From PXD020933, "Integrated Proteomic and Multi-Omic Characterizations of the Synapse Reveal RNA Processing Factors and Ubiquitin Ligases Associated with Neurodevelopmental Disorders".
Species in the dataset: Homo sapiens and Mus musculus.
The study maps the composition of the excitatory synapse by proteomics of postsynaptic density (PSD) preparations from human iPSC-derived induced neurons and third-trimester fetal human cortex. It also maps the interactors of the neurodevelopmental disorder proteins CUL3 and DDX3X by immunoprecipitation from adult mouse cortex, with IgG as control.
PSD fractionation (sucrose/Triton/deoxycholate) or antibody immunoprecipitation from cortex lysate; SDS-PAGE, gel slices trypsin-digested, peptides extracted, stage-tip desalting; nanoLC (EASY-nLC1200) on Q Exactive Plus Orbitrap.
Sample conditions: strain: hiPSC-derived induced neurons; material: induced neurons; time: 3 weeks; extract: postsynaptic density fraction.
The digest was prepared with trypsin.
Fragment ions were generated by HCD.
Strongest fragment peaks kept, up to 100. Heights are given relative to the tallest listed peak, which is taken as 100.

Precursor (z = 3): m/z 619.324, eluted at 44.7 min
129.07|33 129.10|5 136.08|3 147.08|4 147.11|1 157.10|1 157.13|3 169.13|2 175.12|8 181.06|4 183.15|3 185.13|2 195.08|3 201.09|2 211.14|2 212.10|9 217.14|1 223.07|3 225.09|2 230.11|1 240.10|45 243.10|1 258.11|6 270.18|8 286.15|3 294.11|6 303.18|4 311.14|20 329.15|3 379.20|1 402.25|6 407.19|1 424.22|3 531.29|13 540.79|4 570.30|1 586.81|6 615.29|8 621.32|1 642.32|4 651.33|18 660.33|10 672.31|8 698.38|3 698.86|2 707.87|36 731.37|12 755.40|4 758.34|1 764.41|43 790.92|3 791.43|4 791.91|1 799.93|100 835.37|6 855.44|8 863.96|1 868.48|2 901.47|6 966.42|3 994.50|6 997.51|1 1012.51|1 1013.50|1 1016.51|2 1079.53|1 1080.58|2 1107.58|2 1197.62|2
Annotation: [(799.93, "y14++"), (240.10, "b2-H2O"), (764.41, "y13++"), (707.87, "y12++"), (311.14, "b3-H2O"), (651.33, "y11++"), (531.29, "y4"), (731.37, "y6"), (660.33, "y5"), (855.44, "y15-NH3++"), (175.12, "y1"), (258.11, "b2"), (586.81, "y10++"), (402.25, "y3"), (901.47, "y8"), (994.50, "b9-H2O"), (755.40, "y13-H2O++"), (303.18, "y2"), (791.43, "y14-H2O++ M+1"), (642.32, "y5-H2O"), (424.22, "b4-H2O"), (286.15, "y2-NH3"), (329.15, "b3"), (790.92, "y14-H2O++"), (157.13, "AL-CO internal"), (201.09, "AE internal"), (1107.58, "b10-H2O"), (1016.51, "y9"), (185.13, "AL internal"), (698.86, "y12-H2O++"), (230.11, "a2"), (1012.51, "b9"), (863.96, "y15++")]
Call: [Acetyl]-SQALLERDGLAEEVQR (very likely)
Modified residues: acetylation on the N-terminus
Intensity explained: 73%
Bond coverage: 15 of 15
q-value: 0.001
Species: Homo sapiens
Order not fixed by the main ion series: none